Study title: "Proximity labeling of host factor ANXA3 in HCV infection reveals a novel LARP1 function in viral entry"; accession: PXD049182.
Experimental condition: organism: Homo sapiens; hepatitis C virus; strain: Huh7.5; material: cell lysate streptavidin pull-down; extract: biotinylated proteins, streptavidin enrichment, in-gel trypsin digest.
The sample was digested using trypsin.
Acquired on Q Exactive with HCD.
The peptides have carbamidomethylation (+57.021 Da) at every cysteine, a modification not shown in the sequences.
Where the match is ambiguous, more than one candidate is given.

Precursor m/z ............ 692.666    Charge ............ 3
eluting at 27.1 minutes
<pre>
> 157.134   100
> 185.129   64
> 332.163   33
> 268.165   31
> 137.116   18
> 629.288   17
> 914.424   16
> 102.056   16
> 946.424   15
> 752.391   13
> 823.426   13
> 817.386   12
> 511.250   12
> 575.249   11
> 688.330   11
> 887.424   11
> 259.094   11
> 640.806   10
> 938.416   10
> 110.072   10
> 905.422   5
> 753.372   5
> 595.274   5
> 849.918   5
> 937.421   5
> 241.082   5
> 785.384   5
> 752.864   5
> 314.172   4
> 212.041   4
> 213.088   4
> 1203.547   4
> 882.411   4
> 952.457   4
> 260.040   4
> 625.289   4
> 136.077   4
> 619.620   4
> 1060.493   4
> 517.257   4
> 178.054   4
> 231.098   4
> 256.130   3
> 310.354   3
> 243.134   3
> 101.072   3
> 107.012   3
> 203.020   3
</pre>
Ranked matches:
1. ALEEETK(+8)NHEAQIQDM(ox)R(+10) (0.99)
Modifications: a heavy SILAC label on K7, oxidation on M16 and a heavy SILAC label on R17
Theoretical neutral mass: 2074.9709 Da
Matched intensity: 73%
Cleavages seen: 9 of 16
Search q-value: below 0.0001
Protein match: Myosin-10 (MYH10, P35580)
Order taken from the database: A1-L2, T6-E10, A11-Q12, Q14-D15
Peak annotations: a2 = 157.134, b2 = 185.129, y2 = 332.163, y2-CH4SO = 268.165, imm E = 102.056, b16^2 = 946.424, y6-CH4SO = 752.391, y7-CH4SO = 823.426, y13^2 = 817.386, y4-CH4SO = 511.250, y4 = 575.249, y5 = 688.330, y7 = 887.424, imm H = 110.072, y12^2 13C = 753.372, b10^2 = 595.274, b16-H2O^2 = 937.421, y13-CH4SO^2 = 785.384, y12^2 = 752.864, b3 = 314.172, internal ET-H2O = 213.088, y10-H2O^2 = 625.289, internal K(+8)NHE = 517.257, internal ET = 231.098, internal LE = 243.134, imm Q = 101.072